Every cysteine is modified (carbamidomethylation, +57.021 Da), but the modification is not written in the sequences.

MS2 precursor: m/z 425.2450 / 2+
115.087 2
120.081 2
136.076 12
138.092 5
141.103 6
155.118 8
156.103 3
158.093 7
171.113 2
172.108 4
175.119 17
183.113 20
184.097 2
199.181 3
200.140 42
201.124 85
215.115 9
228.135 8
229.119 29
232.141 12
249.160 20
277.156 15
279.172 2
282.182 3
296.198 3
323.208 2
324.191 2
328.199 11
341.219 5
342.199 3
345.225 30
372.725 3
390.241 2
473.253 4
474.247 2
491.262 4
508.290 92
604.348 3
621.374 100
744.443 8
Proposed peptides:
- N(+0.98)LLYLGR (confidence 99%)
Modified residues: deamidation on N1
Precursor error: -0.2 ppm
Intensity explained: 77%
Source protein: Electron transfer flavoprotein regulatory factor 1 (ETFRF1, Q6IPR1)
Position in protein: 17-23
Protein's organism: Homo sapiens
Stretches of unproven order: N1-L2
Interpreted peaks: [(175.119, "y1"), (232.141, "y2"), (345.225, "y3"), (508.290, "y4"), (621.374, "y5"), (229.119, "b2"), (342.199, "b3"), (158.093, "y1-NH3"), (215.115, "y2-NH3"), (328.199, "y3-NH3"), (491.262, "y4-NH3"), (604.348, "y5-NH3"), (324.191, "b3-H2O"), (201.124, "a2"), (171.113, "internal LG"), (249.160, "internal LY-CO"), (277.156, "internal LY"), (390.241, "internal LLY"), (136.076, "imm. Y")]

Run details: Sample: Homo sapiens. Protein digestion was performed with trypsin. MS/MS fragmentation: HCD.